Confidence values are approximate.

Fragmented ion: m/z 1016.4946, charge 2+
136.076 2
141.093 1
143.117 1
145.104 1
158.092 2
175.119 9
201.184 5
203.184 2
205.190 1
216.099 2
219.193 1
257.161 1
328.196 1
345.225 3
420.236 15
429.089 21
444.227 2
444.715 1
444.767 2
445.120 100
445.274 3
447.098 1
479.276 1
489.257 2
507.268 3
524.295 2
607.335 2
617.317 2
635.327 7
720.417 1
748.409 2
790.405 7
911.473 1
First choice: (+304.21)-DSQIYSEDTGGTEAVR (0.99)
Modifications: an iTRAQ 8-plex tag on the N-terminus | Formula: C77[13C]7H134N23[15N]O34 | Monoisotopic mass: 2030.9699 Da | Precursor error: +2.3 ppm | Matched intensity: 30% | Cleavages seen: 8 of 15 | Precursor neutral mass: 2030.975 Da | Order not shown by the fragments: S6-D8, T9-E13, A14-V15
Peak assignments:
mz,ion
420.24,b1
175.12,y1
635.33,b3
790.41,y8
345.23,y3
507.27,b2
607.34,a3
617.32,b3-18
748.41,b4
216.10,int. TGG
158.09,y1-17
136.08,immonium Y
489.26,b2-18
479.28,a2
257.16,y2-17
328.20,y3-17
720.42,a4
911.47,b5

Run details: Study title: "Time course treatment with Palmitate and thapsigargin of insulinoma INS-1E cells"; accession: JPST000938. The sample was obtained from Rattus rattus. The sample: material: INS-1E insulinoma cells; strain: INS-1E. Proteolysis: trypsin. The peptide ions were fragmented by HCD; the mass spectrometer was LTQ Orbitrap Velos.